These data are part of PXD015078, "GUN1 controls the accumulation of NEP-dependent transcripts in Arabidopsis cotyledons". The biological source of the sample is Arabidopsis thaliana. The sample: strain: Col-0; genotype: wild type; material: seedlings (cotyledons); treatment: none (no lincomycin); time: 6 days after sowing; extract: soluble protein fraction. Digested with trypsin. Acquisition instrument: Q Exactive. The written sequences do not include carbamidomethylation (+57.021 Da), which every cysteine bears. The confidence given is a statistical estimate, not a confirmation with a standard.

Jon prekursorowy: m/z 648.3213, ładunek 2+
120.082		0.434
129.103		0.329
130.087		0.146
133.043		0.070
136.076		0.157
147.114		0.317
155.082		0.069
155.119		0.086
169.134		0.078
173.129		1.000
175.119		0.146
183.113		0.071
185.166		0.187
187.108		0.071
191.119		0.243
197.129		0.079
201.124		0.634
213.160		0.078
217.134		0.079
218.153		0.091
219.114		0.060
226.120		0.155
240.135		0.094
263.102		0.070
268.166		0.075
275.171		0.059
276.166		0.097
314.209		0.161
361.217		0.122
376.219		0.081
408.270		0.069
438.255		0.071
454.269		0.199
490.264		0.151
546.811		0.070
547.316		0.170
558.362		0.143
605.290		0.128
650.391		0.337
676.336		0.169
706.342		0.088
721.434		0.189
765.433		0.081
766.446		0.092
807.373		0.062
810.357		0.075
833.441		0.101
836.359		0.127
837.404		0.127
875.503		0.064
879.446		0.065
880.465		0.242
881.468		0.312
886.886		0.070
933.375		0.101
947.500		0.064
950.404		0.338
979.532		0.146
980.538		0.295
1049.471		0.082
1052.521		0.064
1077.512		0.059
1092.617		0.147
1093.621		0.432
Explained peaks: y1 = 147.11, y2 = 218.15, y6 = 558.36, y8 = 833.44, y10 = 1077.51, b2 = 219.11, y1-H2O = 129.10, y1-NH3 = 130.09, y2-NH3 = 201.12, y3-NH3 = 314.21, a2 = 191.12, imm F = 120.08
Proposed sequence: AFDEGW(+31.99)GAVIAK
Est. probability: 0.40
Also possible: something unlisted (prob. 0.60)